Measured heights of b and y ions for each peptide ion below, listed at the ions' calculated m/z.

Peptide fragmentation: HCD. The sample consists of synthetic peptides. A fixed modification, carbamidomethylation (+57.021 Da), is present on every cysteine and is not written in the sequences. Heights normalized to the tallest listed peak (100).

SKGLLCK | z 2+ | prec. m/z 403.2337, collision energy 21
147.113 7 y1+
216.134 29 b2+
273.156 1 b3+
307.143 9 y2+
359.718 12 y6++
420.228 11 y3+
499.324 3 b5+
533.312 4 y4+
590.333 100 y5+
659.354 5 b6+

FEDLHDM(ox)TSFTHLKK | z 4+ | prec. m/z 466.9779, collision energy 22
147.113 3 y1+
277.118 17 b2+
392.145 7 b3+
454.227 7 y11+++
491.922 20 y12+++
530.264 100 y13+++
573.279 70 y14+++
612.308 7 y10++
680.838 7 y11++

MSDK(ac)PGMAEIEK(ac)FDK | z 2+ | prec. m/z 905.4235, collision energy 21
147.113 1 y1+
219.080 1 b2+
262.140 2 y2+
409.208 4 y3+
504.212 49 b4+
579.314 3 y4+
601.265 2 b5+
653.821 11 y11++
658.286 1 b6+
708.356 4 y5+
738.874 15 y12++
789.327 5 b7+
796.387 7 y13++
821.440 4 y6+
839.903 3 y14++
860.364 4 b8+
950.483 6 y7+
989.407 2 b9+
1021.520 13 y8+
1102.491 2 b10+
1152.561 2 y9+
1209.582 7 y10+
1231.533 2 b11+
1306.635 100 y11+
1401.639 3 b12+

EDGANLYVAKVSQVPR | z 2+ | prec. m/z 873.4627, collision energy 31
175.119 8 y1+
245.077 2 b2+
272.172 23 y2+
302.098 8 b3+
371.240 7 y3+
373.135 6 b4+
487.178 10 b5+
499.299 5 y4+
573.835 11 y10++
586.331 38 y5+
600.262 12 b6+
630.377 8 y11++
685.399 44 y6+
687.399 11 y12++
751.428 26 y14++
763.326 10 b7+
813.494 40 y7+
862.394 6 b8+
884.531 100 y8+
933.431 3 b9+
983.600 82 y9+
1146.663 90 y10+
1160.595 3 b11+
1259.747 18 y11+
1373.790 12 y12+
1474.754 2 b14+

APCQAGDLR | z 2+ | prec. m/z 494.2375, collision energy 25
169.097 11 b2+
175.119 2 y1+
288.203 60 y2+
329.128 9 b3+
403.230 1 y3+
410.193 21 y7++
457.186 8 b4+
458.719 100 y8++
460.251 12 y4+
528.224 5 b5+
531.289 18 y5+
659.347 16 y6+
700.272 27 b7+
819.378 27 y7+
916.431 1 y8+

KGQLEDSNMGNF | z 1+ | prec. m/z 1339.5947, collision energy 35
186.124 8 b2+
280.129 5 y2+
314.182 26 b3+
337.151 3 y3+
427.266 39 b4+
556.309 63 b5+
582.234 2 y5+
669.266 4 y6+
671.336 100 b6+
758.368 29 b7+
784.293 2 y7+
872.411 38 b8+
913.336 2 y8+
1003.451 31 b9+
1026.420 3 y9+
1060.473 13 b10+
1174.516 22 b11+
1211.500 3 y11+

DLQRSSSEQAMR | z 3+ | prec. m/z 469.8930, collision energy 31
175.119 22 y1+
229.118 12 b2+
306.159 11 y2+
317.652 1 y5++
377.197 36 y3+
452.212 3 b8++
505.255 42 y4+
513.278 4 b4+
526.251 15 y9++
590.280 100 y10++
600.310 6 b5+
617.280 2 b11++
634.298 14 y5+
646.822 4 y11++
687.342 10 b6+
721.330 14 y6+
774.374 12 b7+
895.394 3 y8+
903.417 9 b8+

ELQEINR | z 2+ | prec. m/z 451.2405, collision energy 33
175.119 89 y1+
243.134 8 b2+
289.162 54 y2+
402.246 56 y3+
531.289 100 y4+
659.347 91 y5+

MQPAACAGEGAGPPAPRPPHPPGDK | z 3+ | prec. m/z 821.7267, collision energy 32
260.106 37 b2+
319.161 3 y3+
416.214 17 y4+
513.267 100 y5+
681.867 9 y13++
710.378 11 y14++
745.897 4 y15++
774.408 15 y16++
838.929 6 y17++
844.431 6 y8+
867.440 24 y18++
902.958 19 y19++
982.973 21 y20++
1018.492 28 y21++
1054.010 10 y22++
1097.585 16 y10+
1102.537 64 y23++
1265.675 8 y12+
1362.728 12 y13+
1419.749 10 y14+
1547.808 7 y16+
1733.872 4 y18+